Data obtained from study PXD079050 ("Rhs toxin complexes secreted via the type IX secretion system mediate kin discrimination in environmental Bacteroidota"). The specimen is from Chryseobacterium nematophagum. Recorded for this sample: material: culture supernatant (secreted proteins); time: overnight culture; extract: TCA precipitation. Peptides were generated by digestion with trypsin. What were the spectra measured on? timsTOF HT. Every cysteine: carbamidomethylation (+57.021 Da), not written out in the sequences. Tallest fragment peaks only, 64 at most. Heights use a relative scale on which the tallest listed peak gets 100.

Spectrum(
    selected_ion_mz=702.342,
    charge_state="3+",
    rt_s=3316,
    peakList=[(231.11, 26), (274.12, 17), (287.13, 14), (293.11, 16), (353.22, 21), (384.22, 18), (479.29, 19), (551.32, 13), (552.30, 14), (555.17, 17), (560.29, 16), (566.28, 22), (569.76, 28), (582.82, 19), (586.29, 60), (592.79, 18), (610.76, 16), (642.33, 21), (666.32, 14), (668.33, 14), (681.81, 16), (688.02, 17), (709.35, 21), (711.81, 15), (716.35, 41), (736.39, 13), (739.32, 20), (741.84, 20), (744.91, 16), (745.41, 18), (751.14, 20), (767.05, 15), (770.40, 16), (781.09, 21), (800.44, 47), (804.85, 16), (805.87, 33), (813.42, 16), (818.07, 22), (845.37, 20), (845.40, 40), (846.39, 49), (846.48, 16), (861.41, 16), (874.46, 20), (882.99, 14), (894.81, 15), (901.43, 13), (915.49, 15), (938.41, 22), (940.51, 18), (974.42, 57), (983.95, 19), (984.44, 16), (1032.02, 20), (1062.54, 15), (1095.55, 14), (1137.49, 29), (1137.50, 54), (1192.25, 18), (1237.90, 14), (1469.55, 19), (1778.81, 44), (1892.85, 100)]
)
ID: VLNGLADWVYEEEFGHAR
Posterior probability: 0.90
Other candidates: none found
Mods: none
Molecular formula: C96H137N25O29
Explained intensity: 30%
Bond coverage: 8 of 17
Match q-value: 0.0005
Annotated peaks: 384.22 -> b4+, 479.29 -> b5-H2O+, 551.32 -> b6-NH3+, 716.35 -> y6+, 804.85 -> y13++, 845.40 -> y7+, 861.41 -> y14++, 938.41 -> y16-NH3++, 974.42 -> y8+, 1137.50 -> y9+, 1778.81 -> y15+, 1892.85 -> y16+